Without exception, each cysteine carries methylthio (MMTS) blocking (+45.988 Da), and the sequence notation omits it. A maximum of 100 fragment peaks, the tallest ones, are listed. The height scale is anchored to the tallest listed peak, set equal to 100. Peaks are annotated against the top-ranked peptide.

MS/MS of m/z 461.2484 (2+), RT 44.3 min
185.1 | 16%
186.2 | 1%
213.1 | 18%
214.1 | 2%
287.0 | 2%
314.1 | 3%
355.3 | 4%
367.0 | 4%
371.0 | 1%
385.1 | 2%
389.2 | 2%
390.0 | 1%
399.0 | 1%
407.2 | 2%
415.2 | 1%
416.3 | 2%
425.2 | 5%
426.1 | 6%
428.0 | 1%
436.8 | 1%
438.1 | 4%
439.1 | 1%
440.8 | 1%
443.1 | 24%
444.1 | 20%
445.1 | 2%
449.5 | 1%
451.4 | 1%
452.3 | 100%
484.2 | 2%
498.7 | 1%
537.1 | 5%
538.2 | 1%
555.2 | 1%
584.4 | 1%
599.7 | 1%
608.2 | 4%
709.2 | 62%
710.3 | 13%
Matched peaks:
- 367.0: y3
- 438.1: y4
- 537.1: y5
- 608.2: y6
- 709.2: y7
- 355.3: y7^2
- 213.1: b2
- 314.1: b3
- 185.1: a2
- 452.3: prec-H2O^2
- 439.1: y4 M+1
- 538.2: y5 M+1
- 710.3: y7 M+1
Plausible peptides:
1. LVTAVACAK 99%
PTMs: only the fixed ones
Formula: C39H72N10O11S2
Share of listed intensity explained: 73%
Bonds covered: 5 of 8
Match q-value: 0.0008
Protein match: Probable methylcrotonoyl-CoA carboxylase beta chain, mitochondrial (mccc-2, P34385)
Location: 470-478
Species: Caenorhabditis elegans
Neutral mass: 920.482 Da

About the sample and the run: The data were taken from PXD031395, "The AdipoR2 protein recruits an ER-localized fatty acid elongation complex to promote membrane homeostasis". The study's record names Caenorhabditis elegans and Homo sapiens. The protein sample was treated with trypsin for digestion. Fragmented using CID. Low-resolution MS/MS; allow 0.5 m/z on fragment masses.